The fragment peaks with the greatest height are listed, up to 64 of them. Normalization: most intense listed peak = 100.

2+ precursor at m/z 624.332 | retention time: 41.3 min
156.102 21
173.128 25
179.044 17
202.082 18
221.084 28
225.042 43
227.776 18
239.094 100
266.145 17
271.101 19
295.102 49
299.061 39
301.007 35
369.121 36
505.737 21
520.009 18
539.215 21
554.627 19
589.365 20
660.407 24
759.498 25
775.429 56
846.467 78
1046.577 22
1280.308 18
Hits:
#1 SNSLADALK(lac)TR | good
Modifications: lactylation on K9; Calculated mass: 1246.6517 Da; Explained intensity: 30%; From protein: Uncharacterized protein LOC113211714 isoform X1 (LOC113211714, A0A6J1T5Q0); Location: 86-96; Neutral mass: 1246.649 Da; Order taken from the database: S1-N2, S3-L4, L8-R11
Explained peaks: 589.365 [y4] | 660.407 [y5] | 775.429 [y6] | 846.467 [y7] | 1046.577 [y9] | 202.082 [b2] | 271.101 [b3-18]

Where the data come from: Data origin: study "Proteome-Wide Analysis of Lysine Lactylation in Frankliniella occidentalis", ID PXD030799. Material from Frankliniella sp. BIOUG14947-G11 was analysed. Conditions of this sample: material: whole insect; extract: anti-lactyllysine immunoaffinity enrichment. Digestion enzyme: trypsin. Instrument: Q Exactive HF; fragmentation: HCD.